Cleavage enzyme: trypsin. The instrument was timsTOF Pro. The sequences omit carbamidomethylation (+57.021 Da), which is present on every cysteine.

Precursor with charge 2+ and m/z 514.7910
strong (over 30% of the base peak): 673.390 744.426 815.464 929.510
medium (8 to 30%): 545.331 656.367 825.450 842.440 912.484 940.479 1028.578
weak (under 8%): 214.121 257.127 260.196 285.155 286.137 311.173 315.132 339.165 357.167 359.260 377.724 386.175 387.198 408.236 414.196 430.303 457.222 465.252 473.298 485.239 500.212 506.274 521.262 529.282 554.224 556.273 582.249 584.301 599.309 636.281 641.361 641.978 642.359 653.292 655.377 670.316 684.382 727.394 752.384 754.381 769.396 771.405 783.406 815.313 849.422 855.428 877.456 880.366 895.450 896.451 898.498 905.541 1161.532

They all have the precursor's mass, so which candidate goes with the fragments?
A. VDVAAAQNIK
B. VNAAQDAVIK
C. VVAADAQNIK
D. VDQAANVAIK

Selected: B, VNAAQDAVIK. b and y ions matched in the spectrum: 4 for A, 14 for B, 4 for C and 7 for D.

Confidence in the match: near certain, 99%
Peak identities: b2+ 214.121, int(NAA) 257.127, y2+ 260.196, b3+ 285.155, int(AQD) 315.132, b4-NH3+ 339.165, y3+ 359.260, y8++ 408.236, int(QDAV) 414.196, y4+ 430.303, y9++ 465.252, p-NH3++ 506.274, y5+ 545.331, b6-NH3+ 582.249, b7-NH3+ 653.292, y6-H2O+ 655.377, y6-NH3+ 656.367, b7+ 670.316, y6+ 673.390, y7-NH3+ 727.394, y7+ 744.426, b8+ 769.396, y8+ 815.464, y9-NH3+ 912.484, y9+ 929.510, p+ 1028.578